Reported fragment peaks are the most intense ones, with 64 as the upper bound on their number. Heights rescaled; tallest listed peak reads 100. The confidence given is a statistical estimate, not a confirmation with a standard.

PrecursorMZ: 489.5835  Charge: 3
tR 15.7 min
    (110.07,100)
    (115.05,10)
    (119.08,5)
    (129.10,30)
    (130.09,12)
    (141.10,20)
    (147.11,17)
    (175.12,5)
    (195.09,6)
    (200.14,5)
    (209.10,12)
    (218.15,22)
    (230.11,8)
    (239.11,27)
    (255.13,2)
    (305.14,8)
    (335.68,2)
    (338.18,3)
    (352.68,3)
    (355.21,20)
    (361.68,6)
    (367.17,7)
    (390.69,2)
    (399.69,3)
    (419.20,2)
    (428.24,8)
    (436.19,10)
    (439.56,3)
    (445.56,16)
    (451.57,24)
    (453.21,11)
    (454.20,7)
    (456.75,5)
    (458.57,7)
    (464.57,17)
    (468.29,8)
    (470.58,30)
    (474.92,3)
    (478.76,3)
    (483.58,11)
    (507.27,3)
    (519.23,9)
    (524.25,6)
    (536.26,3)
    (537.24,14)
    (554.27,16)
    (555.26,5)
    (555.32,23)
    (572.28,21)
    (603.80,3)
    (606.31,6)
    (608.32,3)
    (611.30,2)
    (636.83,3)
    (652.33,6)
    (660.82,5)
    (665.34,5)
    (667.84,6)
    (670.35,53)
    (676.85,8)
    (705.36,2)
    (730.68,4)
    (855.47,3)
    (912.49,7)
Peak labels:
- Imm-H, 110.07
- y1-H2O, 129.10
- y1-NH3, 130.09
- y1, 147.11
- y2-H2O, 200.14
- internal-HA, 209.10
- y2, 218.15
- internal-TQ, 230.11
- b2, 239.11
- y6^2, 335.68
- y3-NH3, 338.18
- y3, 355.21
- b3, 367.17
- b6-NH3^2, 390.69
- b4-H2O, 436.19
- internal-DSLH, 453.21
- b4, 454.20
- y7^2, 456.75
- y4, 468.29
- p-H2O^3, 483.58
- y8^2, 507.27
- b5-H2O, 537.24
- b5, 555.26
- y5, 555.32
- y10-NH3^2, 606.31
- y6-H2O, 652.33
- b11^2, 660.82
- y11^2, 665.34
- y6, 670.35
- y7, 912.49
Best candidate: HTQSTK(gg)DSLHAK 0.99
Monoisotopic mass: 1465.7274 Da
Backbone bonds with an ion: 11 of 11
Source protein: Phosphorylase b kinase regulatory subunit alpha, liver isoform (Phka2, Q8BWJ3)
Order not fixed by the main ion series: none

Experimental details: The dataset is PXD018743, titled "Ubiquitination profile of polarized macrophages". The biological material was derived from Mus musculus. Recorded for this sample: material: macrophages; treatment: interleukin-4; extract: K-ε-GG ubiquitin remnant peptide enrichment. Enzyme: trypsin. Instrument: Q Exactive (fragmentation by HCD).